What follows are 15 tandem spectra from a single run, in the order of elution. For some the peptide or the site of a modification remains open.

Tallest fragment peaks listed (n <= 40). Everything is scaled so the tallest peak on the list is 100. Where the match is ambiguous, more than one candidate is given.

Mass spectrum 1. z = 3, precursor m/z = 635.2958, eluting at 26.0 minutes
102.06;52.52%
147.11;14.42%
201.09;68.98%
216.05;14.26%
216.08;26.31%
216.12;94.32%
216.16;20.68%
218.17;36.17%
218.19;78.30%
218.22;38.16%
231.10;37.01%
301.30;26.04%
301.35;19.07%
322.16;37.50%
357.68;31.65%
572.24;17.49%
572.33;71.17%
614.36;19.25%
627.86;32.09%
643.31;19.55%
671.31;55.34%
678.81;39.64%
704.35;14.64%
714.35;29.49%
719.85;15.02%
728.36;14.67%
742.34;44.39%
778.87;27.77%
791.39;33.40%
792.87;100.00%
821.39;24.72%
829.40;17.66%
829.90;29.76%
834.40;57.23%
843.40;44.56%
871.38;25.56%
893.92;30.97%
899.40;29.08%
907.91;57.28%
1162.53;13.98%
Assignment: GERN(deam)NVAENQSRVETEA (tentative, 50%); GERNN(deam)VAENQSRVETEA (tentative, 45%)
What each peak is under the best match: 102.06 imm(E), 201.09 y2-H2O, 231.10 int(ET), 572.24 b5, 643.31 a6, 671.31 b6, 678.81 b12++, 704.35 y6, 714.35 a7, 728.36 b13++, 742.34 b7, 791.39 y7, 792.87 b14++, 834.40 b15-H2O++, 843.40 b15++, 871.38 b8, 899.40 b16-NH3++, 907.91 b16++, 1162.53 y10

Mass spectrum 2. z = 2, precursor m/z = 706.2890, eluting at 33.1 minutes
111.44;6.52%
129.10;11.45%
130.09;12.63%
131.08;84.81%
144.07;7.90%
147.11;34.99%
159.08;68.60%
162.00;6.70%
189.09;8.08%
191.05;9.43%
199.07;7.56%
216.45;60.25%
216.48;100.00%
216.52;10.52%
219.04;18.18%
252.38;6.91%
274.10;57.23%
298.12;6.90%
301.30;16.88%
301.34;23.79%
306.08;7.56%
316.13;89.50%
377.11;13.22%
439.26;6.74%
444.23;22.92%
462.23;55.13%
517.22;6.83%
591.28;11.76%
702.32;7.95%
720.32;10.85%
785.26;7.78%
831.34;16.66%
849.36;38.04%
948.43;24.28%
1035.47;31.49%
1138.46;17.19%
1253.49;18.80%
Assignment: SADCSVEEEPW(diox)K (fairly confident, 90%)
What each peak is: 129.10 y1-H2O, 130.09 y1-NH3, 131.08 a2, 147.11 y1, 159.08 b2, 191.05 int(CS), 219.04 int(DC), 274.10 b3, 306.08 int(DCS), 316.13 int(PW(diox)), 377.11 b4, 444.23 y3-H2O, 462.23 y3, 591.28 y4, 702.32 y5-H2O, 720.32 y5, 831.34 y6-H2O, 849.36 y6, 948.43 y7, 1035.47 y8, 1138.46 y9, 1253.49 y10

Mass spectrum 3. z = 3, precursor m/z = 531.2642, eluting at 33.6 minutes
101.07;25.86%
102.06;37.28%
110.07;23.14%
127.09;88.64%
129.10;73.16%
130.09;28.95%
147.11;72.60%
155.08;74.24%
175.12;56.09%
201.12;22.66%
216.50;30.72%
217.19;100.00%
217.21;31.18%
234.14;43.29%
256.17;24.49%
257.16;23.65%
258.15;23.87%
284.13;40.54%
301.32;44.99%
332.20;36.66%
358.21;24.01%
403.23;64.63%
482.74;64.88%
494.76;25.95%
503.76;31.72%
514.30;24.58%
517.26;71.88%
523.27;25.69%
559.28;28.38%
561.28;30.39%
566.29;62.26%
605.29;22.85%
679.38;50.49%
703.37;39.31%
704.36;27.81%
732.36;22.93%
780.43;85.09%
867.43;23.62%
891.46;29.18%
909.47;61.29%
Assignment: TGRVM(ox)LGETNPADSK (fairly confident, 90%)
What each peak is: 102.06 imm(E), 129.10 y1-H2O, 130.09 y1-NH3, 147.11 y1, 234.14 y2, 517.26 y5, 561.28 b5, 732.36 y7

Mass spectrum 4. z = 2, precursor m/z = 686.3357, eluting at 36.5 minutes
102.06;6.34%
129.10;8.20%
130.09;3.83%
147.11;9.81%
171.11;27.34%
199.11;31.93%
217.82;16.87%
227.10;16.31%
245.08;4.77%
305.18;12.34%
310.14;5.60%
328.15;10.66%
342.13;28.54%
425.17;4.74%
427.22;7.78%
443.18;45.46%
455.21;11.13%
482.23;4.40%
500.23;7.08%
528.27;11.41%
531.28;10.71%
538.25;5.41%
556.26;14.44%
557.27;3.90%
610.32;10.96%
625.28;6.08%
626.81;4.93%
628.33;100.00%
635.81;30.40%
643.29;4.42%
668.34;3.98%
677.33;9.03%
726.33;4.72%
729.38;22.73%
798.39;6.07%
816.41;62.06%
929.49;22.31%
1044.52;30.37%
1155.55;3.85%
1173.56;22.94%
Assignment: TPEDISTPPEGTK (confident, 99%)
What each peak is: 102.06 imm(E), 129.10 y1-H2O, 130.09 y1-NH3, 147.11 y1, 171.11 a2, 199.11 b2, 227.10 int(PE), 245.08 int(ED), 305.18 y3, 310.14 b3-H2O, 328.15 b3, 342.13 int(PED), 425.17 b4-H2O, 443.18 b4, 455.21 int(PEDI), 482.23 int(PPEGT), 528.27 a5, 531.28 y5, 538.25 b5-H2O, 556.26 b5, 610.32 y6-H2O, 625.28 b6-H2O, 626.81 y12-H2O++, 628.33 y6, 635.81 y12++, 643.29 b6, 677.33 precursor-H2O++, 726.33 b7-H2O, 729.38 y7, 798.39 y8-H2O, 816.41 y8, 929.49 y9, 1044.52 y10, 1155.55 y11-H2O, 1173.56 y11

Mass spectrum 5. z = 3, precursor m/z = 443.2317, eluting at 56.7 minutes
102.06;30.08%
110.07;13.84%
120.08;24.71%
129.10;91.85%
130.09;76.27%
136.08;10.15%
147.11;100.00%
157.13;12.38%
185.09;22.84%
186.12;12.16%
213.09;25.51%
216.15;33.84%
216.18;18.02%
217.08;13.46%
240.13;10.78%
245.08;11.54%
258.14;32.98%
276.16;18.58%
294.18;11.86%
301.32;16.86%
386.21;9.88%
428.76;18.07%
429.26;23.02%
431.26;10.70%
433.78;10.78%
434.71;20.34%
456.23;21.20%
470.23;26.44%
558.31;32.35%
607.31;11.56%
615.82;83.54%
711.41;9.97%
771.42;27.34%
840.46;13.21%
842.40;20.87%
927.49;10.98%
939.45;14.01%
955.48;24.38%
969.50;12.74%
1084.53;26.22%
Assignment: PDEELRQALEK (confident, 99%)
What each peak is: 102.06 imm(E), 129.10 y1-H2O, 130.09 y1-NH3, 147.11 y1, 185.09 a2, 213.09 b2, 217.08 int(DE-CO), 245.08 int(DE), 258.14 y2-H2O, 276.16 y2, 429.26 y7++, 434.71 b7++, 470.23 b8++, 558.31 y9++, 607.31 y10-NH3++, 615.82 y10++, 939.45 b8

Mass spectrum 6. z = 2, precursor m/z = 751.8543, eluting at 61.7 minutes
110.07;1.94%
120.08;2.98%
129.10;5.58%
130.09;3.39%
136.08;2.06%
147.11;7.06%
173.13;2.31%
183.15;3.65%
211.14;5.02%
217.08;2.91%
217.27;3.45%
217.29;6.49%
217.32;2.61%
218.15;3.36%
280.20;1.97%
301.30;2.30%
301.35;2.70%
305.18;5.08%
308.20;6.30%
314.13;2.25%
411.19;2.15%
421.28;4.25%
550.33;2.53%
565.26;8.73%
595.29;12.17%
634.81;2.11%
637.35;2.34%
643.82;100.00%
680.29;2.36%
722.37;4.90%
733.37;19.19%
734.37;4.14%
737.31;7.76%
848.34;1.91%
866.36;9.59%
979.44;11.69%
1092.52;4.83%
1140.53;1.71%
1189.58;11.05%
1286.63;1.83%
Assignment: TDPPIIEGN(deam)MESAK (confident, 99%)
What each peak is: 129.10 y1-H2O, 130.09 y1-NH3, 147.11 y1, 183.15 int(PI-CO), 211.14 int(PI), 217.08 b2, 218.15 y2, 305.18 y3, 308.20 int(PPI), 314.13 b3, 411.19 b4, 421.28 int(PPII), 550.33 int(PPIIE), 565.26 y5, 595.29 y11++, 634.81 y12-H2O++, 637.35 b6, 643.82 y12++, 680.29 y6, 737.31 y7, 848.34 y8-H2O, 866.36 y8, 979.44 y9, 1092.52 y10, 1189.58 y11, 1286.63 y12

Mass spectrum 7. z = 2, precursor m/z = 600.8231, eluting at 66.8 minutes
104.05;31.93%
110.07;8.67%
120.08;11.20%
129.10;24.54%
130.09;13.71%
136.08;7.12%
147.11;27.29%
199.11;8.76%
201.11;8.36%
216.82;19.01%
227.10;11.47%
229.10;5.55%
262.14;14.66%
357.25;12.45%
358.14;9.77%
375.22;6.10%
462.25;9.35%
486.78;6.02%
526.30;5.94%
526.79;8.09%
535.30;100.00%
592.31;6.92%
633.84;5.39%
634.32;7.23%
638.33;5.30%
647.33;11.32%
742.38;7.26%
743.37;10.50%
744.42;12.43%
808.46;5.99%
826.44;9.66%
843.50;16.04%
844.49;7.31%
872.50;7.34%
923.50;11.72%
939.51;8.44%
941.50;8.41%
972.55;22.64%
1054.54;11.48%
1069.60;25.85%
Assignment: MPEVNRVLDK (confident, 99%)
What each peak is: 104.05 imm(M), 129.10 y1-H2O, 130.09 y1-NH3, 147.11 y1, 199.11 int(PE-CO), 201.11 a2, 227.10 int(PE), 262.14 y2, 358.14 b3, 486.78 y8++, 526.30 y9-H2O++, 526.79 y9-NH3++, 535.30 y9++, 592.31 precursor-NH3++, 843.50 y7, 939.51 b8, 972.55 y8, 1054.54 b9, 1069.60 y9

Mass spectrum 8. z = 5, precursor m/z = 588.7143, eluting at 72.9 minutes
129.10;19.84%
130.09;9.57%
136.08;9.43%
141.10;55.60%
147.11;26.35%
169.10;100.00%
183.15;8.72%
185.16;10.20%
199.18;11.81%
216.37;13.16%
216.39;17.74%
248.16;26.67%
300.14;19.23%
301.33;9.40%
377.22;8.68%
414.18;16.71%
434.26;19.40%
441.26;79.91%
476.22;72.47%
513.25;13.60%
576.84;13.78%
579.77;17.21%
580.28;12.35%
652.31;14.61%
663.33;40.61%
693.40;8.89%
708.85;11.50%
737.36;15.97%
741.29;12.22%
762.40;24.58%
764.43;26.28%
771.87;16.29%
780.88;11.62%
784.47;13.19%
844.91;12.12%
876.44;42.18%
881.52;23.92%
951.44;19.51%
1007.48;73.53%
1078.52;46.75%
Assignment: ERFSLYQHQGGLGSQVSALPPN(deam)GLVRK (leaning, 75%)
What each peak is: 129.10 y1-H2O, 130.09 y1-NH3, 136.08 imm(Y), 147.11 y1, 441.26 y8++, 576.84 y11++, 652.31 b11++, 708.85 b12++, 737.36 b13++, 771.87 b14-H2O++, 780.88 b14++, 784.47 y7, 844.91 b15++, 881.52 y8

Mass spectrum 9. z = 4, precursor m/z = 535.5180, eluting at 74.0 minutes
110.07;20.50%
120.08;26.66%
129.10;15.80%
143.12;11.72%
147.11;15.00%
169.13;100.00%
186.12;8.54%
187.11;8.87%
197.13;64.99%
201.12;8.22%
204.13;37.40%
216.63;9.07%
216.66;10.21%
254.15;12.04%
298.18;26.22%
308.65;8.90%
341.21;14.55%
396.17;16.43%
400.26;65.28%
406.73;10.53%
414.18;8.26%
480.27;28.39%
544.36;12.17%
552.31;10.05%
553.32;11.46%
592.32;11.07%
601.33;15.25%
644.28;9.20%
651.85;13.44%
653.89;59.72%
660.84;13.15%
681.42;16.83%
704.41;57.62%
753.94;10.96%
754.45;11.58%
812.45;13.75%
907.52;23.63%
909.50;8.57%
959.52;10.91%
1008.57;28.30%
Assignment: EFHFTSSTEIFMHQLRK isolated at M+1 (confident, 99%)
What each peak is: 110.07 imm(H), 120.08 imm(F), 129.10 y1-H2O, 147.11 y1, 341.21 y5++, 396.17 b3-H2O, 406.73 y6++, 414.18 b3, 480.27 y7++, 544.36 y4, 592.32 y9-H2O++, 601.33 y9++, 644.28 b5-H2O, 651.85 y10++, 681.42 y5, 812.45 y6, 959.52 y7

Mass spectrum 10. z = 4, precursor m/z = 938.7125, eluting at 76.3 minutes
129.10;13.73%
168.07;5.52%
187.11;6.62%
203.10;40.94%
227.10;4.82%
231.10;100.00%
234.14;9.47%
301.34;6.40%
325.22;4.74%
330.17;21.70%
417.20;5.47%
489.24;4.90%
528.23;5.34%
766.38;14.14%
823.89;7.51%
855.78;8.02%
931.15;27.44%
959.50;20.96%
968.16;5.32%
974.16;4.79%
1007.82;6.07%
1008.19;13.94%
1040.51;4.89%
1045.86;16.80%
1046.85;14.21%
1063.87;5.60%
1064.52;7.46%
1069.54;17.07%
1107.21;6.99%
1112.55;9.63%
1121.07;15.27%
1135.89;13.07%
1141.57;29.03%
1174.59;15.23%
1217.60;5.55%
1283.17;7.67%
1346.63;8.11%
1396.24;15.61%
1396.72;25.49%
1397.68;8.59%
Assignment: TEVSEANTEPEPVKPEGLVVN(deam)GKEEEPSVEEALSK (fairly confident, 90%)
What each peak is: 129.10 y1-H2O, 187.11 int(VS), 203.10 a2, 227.10 int(EP), 231.10 b2, 234.14 y2, 325.22 int(PVK), 330.17 b3, 417.20 b4, 528.23 b5-H2O, 766.38 y14++, 823.89 y15++, 855.78 y24+++, 931.15 y26+++, 959.50 y9, 974.16 y27+++, 1045.86 y29+++, 1069.54 y30+++, 1112.55 y31+++, 1121.07 y21++, 1135.89 b32+++, 1141.57 y32+++, 1174.59 y33+++, 1217.60 y11, 1283.17 y24++, 1346.63 y12, 1396.24 y26++

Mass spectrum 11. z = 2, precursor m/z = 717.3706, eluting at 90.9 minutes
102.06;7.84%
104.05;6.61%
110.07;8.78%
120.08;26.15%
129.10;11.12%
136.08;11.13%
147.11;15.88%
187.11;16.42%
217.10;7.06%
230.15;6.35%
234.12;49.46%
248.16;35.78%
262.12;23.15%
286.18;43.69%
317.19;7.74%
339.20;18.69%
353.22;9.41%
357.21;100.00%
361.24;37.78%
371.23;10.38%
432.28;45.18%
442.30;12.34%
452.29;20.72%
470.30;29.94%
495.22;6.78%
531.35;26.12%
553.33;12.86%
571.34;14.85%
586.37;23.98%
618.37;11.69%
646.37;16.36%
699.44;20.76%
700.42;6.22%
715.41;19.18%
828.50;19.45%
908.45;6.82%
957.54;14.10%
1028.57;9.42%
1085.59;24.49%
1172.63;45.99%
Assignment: NFSGAELEGLVRAA (confident, 99%)
What each peak is: 102.06 imm(E), 120.08 imm(F), 234.12 a2, 262.12 b2, 317.19 y3, 586.37 y6, 715.41 y7, 828.50 y8, 957.54 y9, 1028.57 y10, 1085.59 y11, 1172.63 y12

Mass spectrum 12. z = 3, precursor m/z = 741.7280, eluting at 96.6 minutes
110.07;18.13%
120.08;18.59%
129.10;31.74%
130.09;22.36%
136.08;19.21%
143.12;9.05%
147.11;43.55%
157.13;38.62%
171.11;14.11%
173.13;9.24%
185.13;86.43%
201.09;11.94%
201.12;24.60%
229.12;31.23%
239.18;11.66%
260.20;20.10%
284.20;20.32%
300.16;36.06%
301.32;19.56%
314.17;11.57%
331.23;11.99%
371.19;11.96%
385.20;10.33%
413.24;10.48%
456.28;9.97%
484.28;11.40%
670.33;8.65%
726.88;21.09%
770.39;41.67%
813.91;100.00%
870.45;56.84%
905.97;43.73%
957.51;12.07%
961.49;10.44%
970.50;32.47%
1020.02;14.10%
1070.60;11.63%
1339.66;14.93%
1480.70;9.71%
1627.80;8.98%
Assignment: LAVEALSSLD(-h2o)GDLSGRYYALK (tentative, 45%); LAVEALSSLDGD(-h2o)LSGRYYALK (tentative, 45%)
What each peak is under the best match: 129.10 y1-H2O, 130.09 y1-NH3, 136.08 imm(Y), 143.12 int(AV-CO), 147.11 y1, 157.13 a2, 171.11 int(AV), 173.13 int(LS-CO), 185.13 b2, 201.09 int(EA), 201.12 int(LS), 229.12 int(VE), 260.20 y2, 284.20 b3, 300.16 int(AVE), 314.17 int(EAL), 331.23 y3, 371.19 int(AVEA), 413.24 b4, 456.28 a5, 484.28 b5, 670.33 y12++, 726.88 y13++, 770.39 y14++, 813.91 y15++, 870.45 y16++, 905.97 y17++, 957.51 y8, 961.49 y18-H2O++, 970.50 y18++, 1020.02 y19++, 1070.60 y9, 1339.66 y12

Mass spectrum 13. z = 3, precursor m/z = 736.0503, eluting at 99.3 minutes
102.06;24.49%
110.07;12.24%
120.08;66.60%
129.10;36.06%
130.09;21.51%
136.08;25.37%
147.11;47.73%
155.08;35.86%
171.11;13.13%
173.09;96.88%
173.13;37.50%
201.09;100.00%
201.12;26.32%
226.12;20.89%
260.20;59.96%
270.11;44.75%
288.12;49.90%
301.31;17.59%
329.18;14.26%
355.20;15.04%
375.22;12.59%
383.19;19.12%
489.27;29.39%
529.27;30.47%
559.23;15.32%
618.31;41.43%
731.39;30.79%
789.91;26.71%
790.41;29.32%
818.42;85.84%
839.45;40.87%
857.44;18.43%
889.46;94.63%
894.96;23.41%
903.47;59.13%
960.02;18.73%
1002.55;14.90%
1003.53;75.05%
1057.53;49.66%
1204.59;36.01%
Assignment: AESLQVTRGDFLASLENDIK (confident, 99%)
What each peak is: 102.06 imm(E), 120.08 imm(F), 129.10 y1-H2O, 130.09 y1-NH3, 147.11 y1, 173.09 a2, 173.13 int(SL-CO), 201.09 b2, 201.12 int(SL), 260.20 y2, 270.11 b3-H2O, 288.12 b3, 329.18 int(SLQ), 375.22 y3, 383.19 b4-H2O, 489.27 y4, 618.31 y5, 731.39 y6, 789.91 y14++, 790.41 y14++ M+1, 818.42 y7, 839.45 y15++, 889.46 y8, 894.96 y16-NH3++, 903.47 y16++, 960.02 y17++, 1002.55 y9, 1003.53 y18++, 1057.53 b10, 1204.59 b11

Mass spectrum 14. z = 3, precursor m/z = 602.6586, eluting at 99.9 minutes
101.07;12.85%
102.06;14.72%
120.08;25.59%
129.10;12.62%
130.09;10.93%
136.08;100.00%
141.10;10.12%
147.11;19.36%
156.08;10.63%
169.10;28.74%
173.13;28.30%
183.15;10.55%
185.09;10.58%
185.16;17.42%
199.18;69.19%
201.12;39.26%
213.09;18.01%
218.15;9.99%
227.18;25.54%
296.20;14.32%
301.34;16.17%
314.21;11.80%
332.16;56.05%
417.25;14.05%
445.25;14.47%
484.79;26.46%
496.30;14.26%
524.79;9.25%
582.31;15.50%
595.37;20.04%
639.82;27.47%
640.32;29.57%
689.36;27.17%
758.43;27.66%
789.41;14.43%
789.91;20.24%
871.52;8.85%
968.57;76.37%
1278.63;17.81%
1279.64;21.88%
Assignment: ETYPAYLPLYVARLH (fairly confident, 90%)
What each peak is: 102.06 a1, 136.08 imm(Y), 156.08 y1, 213.09 b2-H2O, 332.16 int(YPA), 445.25 int(PAYL), 484.79 y8++, 496.30 y4, 595.37 y5, 758.43 y6, 871.52 y7, 968.57 y8

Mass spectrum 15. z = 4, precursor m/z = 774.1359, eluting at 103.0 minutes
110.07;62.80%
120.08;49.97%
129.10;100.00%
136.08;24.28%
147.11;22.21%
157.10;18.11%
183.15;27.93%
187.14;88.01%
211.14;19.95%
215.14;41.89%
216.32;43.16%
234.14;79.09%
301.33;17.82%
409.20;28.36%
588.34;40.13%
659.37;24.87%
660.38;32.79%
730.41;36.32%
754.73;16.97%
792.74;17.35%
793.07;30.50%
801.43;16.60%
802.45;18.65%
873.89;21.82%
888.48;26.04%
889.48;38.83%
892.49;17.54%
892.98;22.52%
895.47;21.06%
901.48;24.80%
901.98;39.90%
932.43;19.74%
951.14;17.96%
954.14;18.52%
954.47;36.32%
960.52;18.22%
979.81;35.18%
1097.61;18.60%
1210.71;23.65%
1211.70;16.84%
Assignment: PLLFRPIMELHPEDTLQMDSHMLDSK (fairly confident, 90%)
What each peak is: 110.07 imm(H), 120.08 imm(F), 129.10 y1-H2O, 147.11 y1, 183.15 a2, 211.14 b2, 234.14 y2, 409.20 y7++, 873.89 y15++, 895.47 b15++, 932.43 y8, 954.14 b24+++, 954.47 b24+++ M+1, 1097.61 b9, 1210.71 b10

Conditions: Origin (species): Mus musculus. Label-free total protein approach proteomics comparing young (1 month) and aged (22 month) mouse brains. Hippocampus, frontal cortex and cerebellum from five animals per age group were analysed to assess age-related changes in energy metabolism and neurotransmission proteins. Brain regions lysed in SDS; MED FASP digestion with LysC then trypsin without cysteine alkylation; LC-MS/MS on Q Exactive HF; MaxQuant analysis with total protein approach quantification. The digesting enzyme was trypsin. The instrument in this experiment was Q Exactive HF; ions were fragmented by HCD.